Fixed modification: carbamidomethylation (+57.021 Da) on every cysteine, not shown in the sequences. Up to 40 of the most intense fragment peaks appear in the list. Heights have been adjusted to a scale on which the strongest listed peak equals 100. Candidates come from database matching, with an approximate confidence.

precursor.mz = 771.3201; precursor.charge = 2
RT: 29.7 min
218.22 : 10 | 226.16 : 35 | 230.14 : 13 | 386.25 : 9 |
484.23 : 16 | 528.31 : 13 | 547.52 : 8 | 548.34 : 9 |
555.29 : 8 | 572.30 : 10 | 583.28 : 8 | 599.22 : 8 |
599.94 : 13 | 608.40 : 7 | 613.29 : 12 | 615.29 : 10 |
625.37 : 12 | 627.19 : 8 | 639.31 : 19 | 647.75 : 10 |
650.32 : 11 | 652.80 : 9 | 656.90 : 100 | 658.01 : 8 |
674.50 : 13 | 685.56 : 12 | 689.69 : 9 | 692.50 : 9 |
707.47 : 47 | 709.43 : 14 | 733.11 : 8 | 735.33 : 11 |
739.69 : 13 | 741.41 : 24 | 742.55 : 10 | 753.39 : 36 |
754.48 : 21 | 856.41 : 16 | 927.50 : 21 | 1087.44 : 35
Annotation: 218.22 = y2; 484.23 = y4; 613.29 = y5; 741.41 = y6; 856.41 = y7; 927.50 = y8; 1087.44 = y9; 608.40 = y10(2+); 656.90 = y11(2+); 230.14 = b2; 615.29 = b5; 742.55 = y6 M+1
Rank 1: DNPQCADQEHEAK (very strong, 99%)
PTMs: only the fixed ones; Calculated monoisotopic mass: 1540.6212 Da; Precursor error: +2.9 ppm; Share of listed intensity explained: 41%; Bond coverage: 9 of 12; Precursor neutral mass: 1540.626 Da; Residues the ladder does not order: D1-N2, H10-E11, A12-K13

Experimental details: This one is from Salmonella phage SPN3US. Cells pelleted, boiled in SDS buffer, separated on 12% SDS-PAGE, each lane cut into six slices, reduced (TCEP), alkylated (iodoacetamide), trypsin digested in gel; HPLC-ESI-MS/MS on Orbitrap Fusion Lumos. Sample conditions: material: cells; medium: M9CA medium with glucose. The digestion used trypsin. Mass spectrometer: Orbitrap Fusion Lumos. The fragment scans are low resolution (about ±0.5 m/z).